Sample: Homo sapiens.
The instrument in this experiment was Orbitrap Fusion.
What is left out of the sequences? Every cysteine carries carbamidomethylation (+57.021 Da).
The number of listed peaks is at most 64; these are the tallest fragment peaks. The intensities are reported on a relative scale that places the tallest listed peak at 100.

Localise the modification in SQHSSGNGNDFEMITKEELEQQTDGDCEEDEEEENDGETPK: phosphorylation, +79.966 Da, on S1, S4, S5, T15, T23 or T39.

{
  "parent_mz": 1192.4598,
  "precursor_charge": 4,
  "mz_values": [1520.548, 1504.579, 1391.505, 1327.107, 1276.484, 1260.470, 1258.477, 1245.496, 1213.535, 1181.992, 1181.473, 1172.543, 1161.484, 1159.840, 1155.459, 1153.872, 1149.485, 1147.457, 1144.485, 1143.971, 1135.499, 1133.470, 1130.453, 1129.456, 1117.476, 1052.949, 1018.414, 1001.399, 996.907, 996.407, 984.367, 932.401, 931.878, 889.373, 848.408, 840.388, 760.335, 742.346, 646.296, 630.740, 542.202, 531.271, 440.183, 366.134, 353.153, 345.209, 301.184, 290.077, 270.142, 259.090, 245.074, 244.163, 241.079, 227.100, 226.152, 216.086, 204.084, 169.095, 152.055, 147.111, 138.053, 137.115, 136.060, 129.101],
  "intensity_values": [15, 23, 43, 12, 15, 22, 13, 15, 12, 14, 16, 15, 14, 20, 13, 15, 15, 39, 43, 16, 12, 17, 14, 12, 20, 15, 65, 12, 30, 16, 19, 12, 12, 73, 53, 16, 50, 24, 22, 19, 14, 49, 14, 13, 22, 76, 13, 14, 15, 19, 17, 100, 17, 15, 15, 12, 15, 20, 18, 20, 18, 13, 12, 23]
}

The modification sits at T23, so the peptide is SQHSSGNGNDFEMITKEELEQQT[Phospho]DGDCEEDEEEENDGETPK. Checked against b18^2+ at 996.407, b19^2+ at 1052.949 and b20^2+ at 1117.476: T23 fits, no fit for T15. Modification at T23 explains y3 at 345.209, y8 at 889.373 and y9 at 1018.414; modification at T39 does not. With the modification on T23 there is a fit to b20^2+ at 1117.476, b12 at 1260.470 and b14 at 1504.579; with it on S5 there is not.

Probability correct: 98%
Matched peaks: 129.101 = y1-18, 147.111 = y1, 226.152 = y2-18, 241.079 = int(EE-18), 244.163 = y2, 245.074 = int(ED), 259.090 = int(EE), 290.077 = int(CE), 345.209 = y3, 353.153 = b3, 440.183 = b4, 531.271 = y5, 630.740 = b12^2+, 646.296 = y6, 760.335 = y7, 889.373 = y8, 931.878 = b17^2+, 984.367 = b10, 996.407 = b18^2+, 996.907 = b18^2+ 13C, 1001.399 = y9-17, 1018.414 = y9, 1052.949 = b19^2+, 1117.476 = b20^2+, 1129.456 = y10-18, 1130.453 = y10-18 13C, 1147.457 = y10, 1258.477 = y11-18, 1260.470 = b12, 1276.484 = y11, 1391.505 = b13, 1504.579 = b14, 1520.548 = y13